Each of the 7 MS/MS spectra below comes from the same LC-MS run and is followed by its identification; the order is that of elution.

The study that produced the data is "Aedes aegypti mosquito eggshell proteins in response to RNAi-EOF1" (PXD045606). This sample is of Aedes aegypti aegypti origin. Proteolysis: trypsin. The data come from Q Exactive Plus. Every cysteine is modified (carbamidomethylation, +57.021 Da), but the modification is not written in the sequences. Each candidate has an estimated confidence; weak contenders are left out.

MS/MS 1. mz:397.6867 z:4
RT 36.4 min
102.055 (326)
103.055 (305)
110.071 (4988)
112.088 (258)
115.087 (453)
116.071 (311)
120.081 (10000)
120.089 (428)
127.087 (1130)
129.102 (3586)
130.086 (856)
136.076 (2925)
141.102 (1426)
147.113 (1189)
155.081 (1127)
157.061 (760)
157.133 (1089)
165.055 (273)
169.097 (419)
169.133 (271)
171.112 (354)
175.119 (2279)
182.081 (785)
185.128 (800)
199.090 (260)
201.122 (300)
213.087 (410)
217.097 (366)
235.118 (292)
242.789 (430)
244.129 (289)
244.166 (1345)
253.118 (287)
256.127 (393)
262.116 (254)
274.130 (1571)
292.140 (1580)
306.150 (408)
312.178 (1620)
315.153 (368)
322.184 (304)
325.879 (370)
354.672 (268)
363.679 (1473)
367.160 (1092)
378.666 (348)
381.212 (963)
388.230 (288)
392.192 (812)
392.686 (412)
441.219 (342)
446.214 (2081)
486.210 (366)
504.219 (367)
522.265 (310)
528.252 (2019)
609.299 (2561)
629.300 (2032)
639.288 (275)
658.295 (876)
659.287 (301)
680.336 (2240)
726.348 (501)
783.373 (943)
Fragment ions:
175.119 y1+ +R
312.178 y2+ +H
441.219 y3+ +E
528.252 y4+ +S
629.300 y5+ +T
315.153 y5++
726.348 y6+ +P
363.679 y6++
242.789 y6+++
783.373 y7+ +G
392.192 y7++
155.081 b2+ +GP
292.140 b3+ +H
446.214 b5+ +PG
658.295 b7+ +PD
306.150 y5-H2O++
354.672 y6-H2O++
274.130 b3-H2O+
127.087 a2+
213.087 internal PD
235.118 internal PH
256.127 internal GPT
367.160 internal PGPD
102.055 imm(E)
110.071 imm(H)
112.088 imm(R-NH3)
120.081 imm(F)
ID: GPHPGPDFGPTSEHR, 99%
Matched intensity: 58%
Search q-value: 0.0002
Residues the ladder does not order: G1-P2, P4-G5, P6-D7

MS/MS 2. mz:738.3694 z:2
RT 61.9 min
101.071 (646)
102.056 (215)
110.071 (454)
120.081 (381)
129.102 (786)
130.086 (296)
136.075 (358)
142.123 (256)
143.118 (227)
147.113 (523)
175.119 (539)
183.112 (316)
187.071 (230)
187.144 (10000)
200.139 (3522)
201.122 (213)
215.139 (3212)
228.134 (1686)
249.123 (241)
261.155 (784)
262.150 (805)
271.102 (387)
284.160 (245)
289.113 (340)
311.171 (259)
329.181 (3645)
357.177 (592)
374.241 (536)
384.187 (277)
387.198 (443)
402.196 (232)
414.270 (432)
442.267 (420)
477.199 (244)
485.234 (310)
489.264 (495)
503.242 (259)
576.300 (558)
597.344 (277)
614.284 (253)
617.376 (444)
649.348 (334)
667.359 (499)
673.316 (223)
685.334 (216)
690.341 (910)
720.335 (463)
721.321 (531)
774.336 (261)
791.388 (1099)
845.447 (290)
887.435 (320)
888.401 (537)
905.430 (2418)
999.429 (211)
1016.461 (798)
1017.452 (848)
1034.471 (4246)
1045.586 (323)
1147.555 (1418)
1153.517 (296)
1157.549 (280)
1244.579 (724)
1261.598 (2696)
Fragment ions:
147.113 y1+ +K
261.155 y2+ +N
374.241 y3+ +L
489.264 y4+ +D
576.300 y5+ +S
690.341 y6+ +N
791.388 y7+ +T
905.430 y8+ +N
1034.471 y9+ +E
1147.555 y10+ +I
1261.598 y11+ +N
215.139 b2+ +TI
329.181 b3+ +N
442.267 b4+ +I
129.102 y1-H2O+
130.086 y1-NH3+
673.316 y6-NH3+
888.401 y8-NH3+
1016.461 y9-H2O+
1017.452 y9-NH3+
1244.579 y11-NH3+
311.171 b3-H2O+
187.144 a2+
414.270 a4+
200.139 internal IN-CO
228.134 internal IN
357.177 internal NIE
102.056 imm(E)
ID: TINIENTNSDLNK, 99%
Matched intensity: 78%
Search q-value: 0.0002
Residues the ladder does not order: T1-I2

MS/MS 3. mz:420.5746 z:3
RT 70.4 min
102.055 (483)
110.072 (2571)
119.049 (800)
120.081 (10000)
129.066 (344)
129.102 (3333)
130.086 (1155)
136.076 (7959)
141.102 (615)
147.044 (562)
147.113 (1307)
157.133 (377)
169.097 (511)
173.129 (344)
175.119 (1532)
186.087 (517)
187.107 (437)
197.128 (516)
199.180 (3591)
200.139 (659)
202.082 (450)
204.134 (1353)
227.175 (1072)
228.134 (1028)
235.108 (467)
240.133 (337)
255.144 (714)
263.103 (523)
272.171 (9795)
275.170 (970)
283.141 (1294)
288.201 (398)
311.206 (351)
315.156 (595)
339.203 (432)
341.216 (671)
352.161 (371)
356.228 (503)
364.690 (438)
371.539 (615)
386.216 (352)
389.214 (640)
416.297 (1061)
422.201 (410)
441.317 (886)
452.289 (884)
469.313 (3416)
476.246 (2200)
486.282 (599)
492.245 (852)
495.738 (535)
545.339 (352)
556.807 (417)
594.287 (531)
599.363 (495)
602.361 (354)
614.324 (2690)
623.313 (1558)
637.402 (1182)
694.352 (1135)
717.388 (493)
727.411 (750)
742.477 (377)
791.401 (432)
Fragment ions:
147.113 y1+ +K
204.134 y2+ +G
275.170 y3+ +A
389.214 y4+ +N
476.246 y5+ +S
623.313 y6+ +F
694.352 y7+ +A
791.401 y8+ +P
356.228 b3+ +KLN
469.313 b4+ +I
637.402 b6+ +PA
129.102 y1-H2O+
130.086 y1-NH3+
187.107 y2-NH3+
339.203 b3-NH3+
452.289 b4-NH3+
441.317 a4+
341.216 internal LNI
120.081 imm(F)
ID: KLNIPAFSNAGK, 99%
Matched intensity: 39%
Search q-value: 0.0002
Residues the ladder does not order: K1-N3

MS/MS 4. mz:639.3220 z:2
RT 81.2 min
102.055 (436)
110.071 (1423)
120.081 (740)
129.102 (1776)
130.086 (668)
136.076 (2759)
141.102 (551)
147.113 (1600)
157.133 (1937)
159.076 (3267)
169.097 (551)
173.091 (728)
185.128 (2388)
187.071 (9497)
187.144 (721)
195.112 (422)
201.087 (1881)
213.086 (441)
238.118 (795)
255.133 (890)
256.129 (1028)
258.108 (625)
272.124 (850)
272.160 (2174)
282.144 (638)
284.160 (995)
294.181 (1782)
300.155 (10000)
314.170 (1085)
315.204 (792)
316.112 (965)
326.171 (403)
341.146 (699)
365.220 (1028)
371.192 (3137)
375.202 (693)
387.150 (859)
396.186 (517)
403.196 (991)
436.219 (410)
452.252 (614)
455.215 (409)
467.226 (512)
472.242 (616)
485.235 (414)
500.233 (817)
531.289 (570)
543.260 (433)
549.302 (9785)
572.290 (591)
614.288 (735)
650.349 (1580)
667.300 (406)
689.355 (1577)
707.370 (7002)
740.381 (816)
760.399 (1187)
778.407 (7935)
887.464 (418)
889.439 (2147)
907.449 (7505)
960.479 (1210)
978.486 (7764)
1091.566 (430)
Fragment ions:
147.113 y1+ +K
294.181 y2+ +F
365.220 y3+ +A
452.252 y4+ +S
549.302 y5+ +P
650.349 y6+ +T
707.370 y7+ +G
778.407 y8+ +A
907.449 y9+ +E
978.486 y10+ +A
1091.566 y11+ +L
187.071 b2+ +DA
300.155 b3+ +L
371.192 b4+ +A
500.233 b5+ +E
129.102 y1-H2O+
130.086 y1-NH3+
531.289 y5-H2O+
689.355 y7-H2O+
760.399 y8-H2O+
889.439 y9-H2O+
960.479 y10-H2O+
282.144 b3-H2O+
159.076 a2+
272.160 a3+
472.242 a5+
157.133 internal AL-CO
173.091 internal AE-CO
185.128 internal AL
201.087 internal AE
238.118 internal GTP-H2O
256.129 internal GTP
258.108 internal EAG
272.124 internal AEA
314.170 internal LAE
403.196 internal PSAF
102.055 imm(E)
120.081 imm(F)
ID: DALAEAGTPSAFK, 99%
Matched intensity: 84%
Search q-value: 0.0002
Residues the ladder does not order: D1-A2

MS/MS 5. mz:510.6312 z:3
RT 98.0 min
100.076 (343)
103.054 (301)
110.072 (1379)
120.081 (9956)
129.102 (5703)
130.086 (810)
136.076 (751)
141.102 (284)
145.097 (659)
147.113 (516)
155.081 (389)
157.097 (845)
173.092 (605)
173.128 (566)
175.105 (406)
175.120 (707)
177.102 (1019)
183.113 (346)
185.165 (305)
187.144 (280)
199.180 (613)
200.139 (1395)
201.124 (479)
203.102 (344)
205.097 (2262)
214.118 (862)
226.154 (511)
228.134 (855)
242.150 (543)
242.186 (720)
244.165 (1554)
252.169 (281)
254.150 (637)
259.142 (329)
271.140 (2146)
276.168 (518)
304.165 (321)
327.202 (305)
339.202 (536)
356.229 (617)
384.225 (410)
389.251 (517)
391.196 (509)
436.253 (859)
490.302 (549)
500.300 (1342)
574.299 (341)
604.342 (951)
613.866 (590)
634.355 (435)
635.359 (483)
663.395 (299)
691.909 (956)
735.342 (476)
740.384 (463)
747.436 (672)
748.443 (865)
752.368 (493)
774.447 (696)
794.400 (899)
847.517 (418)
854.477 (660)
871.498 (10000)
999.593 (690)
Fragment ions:
175.120 y1+ +R
276.168 y2+ +T
389.251 y3+ +L
490.302 y4+ +T
604.342 y5+ +N
774.447 y7+ +GL
871.498 y8+ +P
436.253 y8++
999.593 y9+ +K
500.300 y9++
613.866 y11++ +NL
663.395 y12++ +V
691.909 y13++ +G
205.097 b2+ +FG
304.165 b3+ +V
259.142 y2-NH3+
854.477 y8-NH3+
177.102 a2+
129.102 internal GV-CO
155.081 internal PG
157.097 internal GV
200.139 internal NL-CO
214.118 internal VN
226.154 internal KP
228.134 internal NL
242.186 internal LK
271.140 internal GVN
327.202 internal VNL
356.229 internal NLK
384.225 internal GVNL
120.081 imm(F)
ID: FGVNLKPGLNTLTR, 99%
Matched intensity: 72%
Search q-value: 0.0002
Residues the ladder does not order: N4-L5, G8-L9

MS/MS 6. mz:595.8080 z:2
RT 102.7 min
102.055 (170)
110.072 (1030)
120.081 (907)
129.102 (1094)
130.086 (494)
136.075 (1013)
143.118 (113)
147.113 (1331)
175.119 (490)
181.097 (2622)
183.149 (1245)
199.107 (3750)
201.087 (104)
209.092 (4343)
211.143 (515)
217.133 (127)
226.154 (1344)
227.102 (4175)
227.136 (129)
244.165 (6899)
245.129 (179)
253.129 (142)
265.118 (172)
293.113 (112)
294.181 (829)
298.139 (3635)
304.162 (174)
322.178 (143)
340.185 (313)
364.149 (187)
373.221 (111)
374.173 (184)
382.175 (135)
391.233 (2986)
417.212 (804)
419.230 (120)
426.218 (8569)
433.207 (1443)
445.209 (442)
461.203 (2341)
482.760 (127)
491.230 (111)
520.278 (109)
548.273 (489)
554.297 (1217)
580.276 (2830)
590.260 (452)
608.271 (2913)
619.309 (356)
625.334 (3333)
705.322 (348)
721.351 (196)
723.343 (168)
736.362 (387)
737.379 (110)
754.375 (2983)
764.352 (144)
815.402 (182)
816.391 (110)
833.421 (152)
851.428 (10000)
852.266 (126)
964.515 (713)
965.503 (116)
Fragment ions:
147.113 y1+ +K
244.165 y2+ +P
391.233 y3+ +F
554.297 y4+ +Y
625.334 y5+ +A
754.375 y6+ +E
851.428 y7+ +P
426.218 y7++
964.515 y8+ +I
482.760 y8++
227.102 b2+ +EP
340.185 b3+ +I
129.102 y1-H2O+
130.086 y1-NH3+
226.154 y2-H2O+
227.136 y2-NH3+
373.221 y3-H2O+
736.362 y6-H2O+
833.421 y7-H2O+
417.212 y7-H2O++
209.092 b2-H2O+
322.178 b3-H2O+
419.230 b4-H2O+
548.273 b5-H2O+
619.309 b6-H2O+
102.055 a1+
199.107 a2+
183.149 internal PI-CO
201.087 internal EA
211.143 internal PI
217.133 internal FP-CO
245.129 internal FP
298.139 internal PEA
364.149 internal EAY
382.175 internal AYF
461.203 internal PEAY
608.271 internal PEAYF
705.322 internal PEAYFP
120.081 imm(F)
136.075 imm(Y)
ID: EPIPEAYFPK, 99%
Matched intensity: 85%
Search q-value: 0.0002
Residues the ladder does not order: E1-P2

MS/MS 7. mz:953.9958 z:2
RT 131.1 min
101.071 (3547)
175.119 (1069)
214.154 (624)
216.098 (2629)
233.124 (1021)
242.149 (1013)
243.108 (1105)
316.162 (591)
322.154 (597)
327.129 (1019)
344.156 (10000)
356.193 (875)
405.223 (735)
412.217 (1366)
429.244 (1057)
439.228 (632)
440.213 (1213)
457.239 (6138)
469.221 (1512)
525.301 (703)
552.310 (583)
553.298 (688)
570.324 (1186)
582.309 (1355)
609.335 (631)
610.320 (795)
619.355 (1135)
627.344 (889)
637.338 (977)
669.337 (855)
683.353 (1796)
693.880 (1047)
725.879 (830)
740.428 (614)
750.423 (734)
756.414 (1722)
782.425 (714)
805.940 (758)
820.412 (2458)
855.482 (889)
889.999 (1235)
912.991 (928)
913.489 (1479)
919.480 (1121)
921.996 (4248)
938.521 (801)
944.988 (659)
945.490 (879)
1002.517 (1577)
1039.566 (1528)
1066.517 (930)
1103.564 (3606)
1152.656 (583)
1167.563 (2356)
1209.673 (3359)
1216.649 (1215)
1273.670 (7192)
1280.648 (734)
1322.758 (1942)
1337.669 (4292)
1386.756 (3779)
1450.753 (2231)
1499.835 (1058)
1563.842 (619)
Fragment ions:
175.119 y1+ +R
322.154 y2+ +M[Oxidation]
469.221 y3+ +F
582.309 y4+ +L
683.353 y5+ +T
820.412 y6+ +H
919.480 y7+ +V
1066.517 y8+ +M[Oxidation]
1167.563 y9+ +T
1280.648 y10+ +L
1337.669 y11+ +G
669.337 y11++
1450.753 y12+ +L
725.879 y12++
1563.842 y13+ +L
782.425 y13++
216.098 b2+ +TN
344.156 b3+ +Q
457.239 b4+ +L
570.324 b5+ +L
627.344 b6+ +G
740.428 b7+ +L
405.223 y3-CH4SO+
619.355 y5-CH4SO+
756.414 y6-CH4SO+
855.482 y7-CH4SO+
1002.517 y8-CH4SO+
1103.564 y9-CH4SO+
1216.649 y10-CH4SO+
1273.670 y11-CH4SO+
637.338 y11-CH4SO++
1386.756 y12-CH4SO+
693.880 y12-CH4SO++
1499.835 y13-CH4SO+
750.423 y13-CH4SO++
327.129 b3-NH3+
439.228 b4-H2O+
440.213 b4-NH3+
552.310 b5-H2O+
553.298 b5-NH3+
609.335 b6-H2O+
610.320 b6-NH3+
316.162 a3+
429.244 a4+
921.996 precursor-CH4SO++
944.988 precursor-H2O++
945.490 precursor-NH3++
214.154 internal QL-CO
242.149 internal QL
243.108 internal NQ
356.193 internal NQL
101.071 imm(Q)
ID: TNQLLGLTM[Oxidation]VHTLFM[Oxidation]R, 99%
Matched intensity: 85%
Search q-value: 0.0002
Residues the ladder does not order: T1-N2